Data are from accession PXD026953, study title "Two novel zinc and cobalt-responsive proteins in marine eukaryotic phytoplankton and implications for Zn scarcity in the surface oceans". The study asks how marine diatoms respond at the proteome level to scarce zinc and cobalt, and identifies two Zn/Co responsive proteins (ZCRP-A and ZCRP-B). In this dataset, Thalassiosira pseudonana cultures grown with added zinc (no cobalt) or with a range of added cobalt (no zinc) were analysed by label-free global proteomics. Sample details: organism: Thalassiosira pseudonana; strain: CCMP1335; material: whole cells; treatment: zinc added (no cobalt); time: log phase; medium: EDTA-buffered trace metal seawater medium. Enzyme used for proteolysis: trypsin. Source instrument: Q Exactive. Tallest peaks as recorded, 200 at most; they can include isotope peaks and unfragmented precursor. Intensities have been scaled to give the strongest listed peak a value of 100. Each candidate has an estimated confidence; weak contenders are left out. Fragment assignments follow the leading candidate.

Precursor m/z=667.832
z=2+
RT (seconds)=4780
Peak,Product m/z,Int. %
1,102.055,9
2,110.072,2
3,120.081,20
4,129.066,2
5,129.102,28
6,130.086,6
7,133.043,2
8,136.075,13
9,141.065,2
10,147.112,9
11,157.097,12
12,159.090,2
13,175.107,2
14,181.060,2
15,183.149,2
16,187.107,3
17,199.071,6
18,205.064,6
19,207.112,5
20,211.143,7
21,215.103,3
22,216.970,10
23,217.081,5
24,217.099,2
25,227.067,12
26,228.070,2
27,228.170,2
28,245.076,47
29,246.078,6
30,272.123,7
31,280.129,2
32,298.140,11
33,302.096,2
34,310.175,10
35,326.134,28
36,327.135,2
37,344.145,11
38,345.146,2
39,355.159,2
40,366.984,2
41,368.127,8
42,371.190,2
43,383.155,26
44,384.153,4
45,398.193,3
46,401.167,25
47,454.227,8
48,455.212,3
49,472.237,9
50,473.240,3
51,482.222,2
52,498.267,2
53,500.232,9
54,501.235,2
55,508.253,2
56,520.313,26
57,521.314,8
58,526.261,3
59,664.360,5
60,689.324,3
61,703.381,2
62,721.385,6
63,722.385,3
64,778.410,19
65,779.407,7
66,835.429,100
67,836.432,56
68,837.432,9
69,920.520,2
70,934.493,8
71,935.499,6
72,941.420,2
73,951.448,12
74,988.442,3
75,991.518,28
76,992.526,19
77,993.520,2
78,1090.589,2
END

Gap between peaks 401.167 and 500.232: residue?
The step is 99.065; valine (V) has residue mass 99.068 and matches it.

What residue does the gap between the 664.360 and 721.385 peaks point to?
A difference of 57.025 is observed; it matches glycine (G), residue mass 57.021.

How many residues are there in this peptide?
The peptide has 14 residues.

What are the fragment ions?
y1 +K: 147.112
y2 +Y: 310.175
y4 +PL: 520.313
y6 +GS: 664.360
y7 +G: 721.385
y8 +G: 778.410
y9 +G: 835.429
y10 +V: 934.493
y11 +G: 991.518
y12 +V: 1090.589
b2 +ED: 245.076
b3 +V: 344.145
b4 +G: 401.167
b5 +V: 500.232
y1-H2O: 129.102
y1-NH3: 130.086
y7-H2O: 703.381
b2-H2O: 227.067
b3-H2O: 326.134
b4-H2O: 383.155
b5-H2O: 482.222
a1: 102.055
a2: 217.081
a5: 472.237
internal-VG: 157.097
internal-PL-CO: 183.149
internal-DV-CO: 187.107
internal-PL: 211.143
internal-DV: 215.103
internal-DVG: 272.123
internal-DVGV: 371.190
imm(Y): 136.075
b2-H2O 13C: 228.070
b2 13C: 246.078
b3-H2O 13C: 327.135
b3 13C: 345.146
a5 13C: 473.240
b5 13C: 501.235
y4 13C: 521.314
y7 13C: 722.385
y8 13C: 779.407
y9 13C: 836.432
y9 13C2: 837.432
y10 13C: 935.499
y11 13C: 992.526

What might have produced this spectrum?
- EDVGVGGGGSPLYK 99%